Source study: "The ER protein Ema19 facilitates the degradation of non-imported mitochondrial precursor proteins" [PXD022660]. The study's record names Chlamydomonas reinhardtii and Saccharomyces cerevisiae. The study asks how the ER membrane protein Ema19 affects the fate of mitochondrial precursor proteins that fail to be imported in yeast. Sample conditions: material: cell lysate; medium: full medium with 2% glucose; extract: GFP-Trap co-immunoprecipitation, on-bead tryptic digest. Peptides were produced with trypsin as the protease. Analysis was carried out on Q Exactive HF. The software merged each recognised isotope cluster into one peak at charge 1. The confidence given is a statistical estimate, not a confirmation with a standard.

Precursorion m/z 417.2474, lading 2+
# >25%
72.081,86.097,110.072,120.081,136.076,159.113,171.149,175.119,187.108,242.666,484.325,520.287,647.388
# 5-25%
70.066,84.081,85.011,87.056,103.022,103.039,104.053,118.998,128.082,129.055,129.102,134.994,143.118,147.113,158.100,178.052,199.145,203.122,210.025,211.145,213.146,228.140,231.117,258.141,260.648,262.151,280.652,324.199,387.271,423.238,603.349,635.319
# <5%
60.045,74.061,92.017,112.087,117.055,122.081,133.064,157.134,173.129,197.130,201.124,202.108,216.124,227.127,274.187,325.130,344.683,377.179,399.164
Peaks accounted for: a2 at 159.113, Imm-Y at 136.076, y4 at 484.325, Imm-V at 72.081, Imm-L/I at 86.097, y1 at 175.119, y5 at 647.388, b2 at 187.108, y4++ at 242.666, Imm-P at 70.066, y3 at 387.271, int(PL) at 211.145, y5++ at 324.199, y2 at 274.187, Imm-R-NH3 at 112.087, a1 at 60.045
Rank 1: SVYPLVR - good, 95%
Elemental formula: C39H64N10O10
Precursor error: -0.5 ppm
Bond coverage: 5 of 6
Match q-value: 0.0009
Source protein: Protein HGH1 (HGH1, P48362)
Location: 324-330
Protein's organism: Saccharomyces cerevisiae
Neutral mass: 832.480 Da
Order not shown by the fragments: S1-V2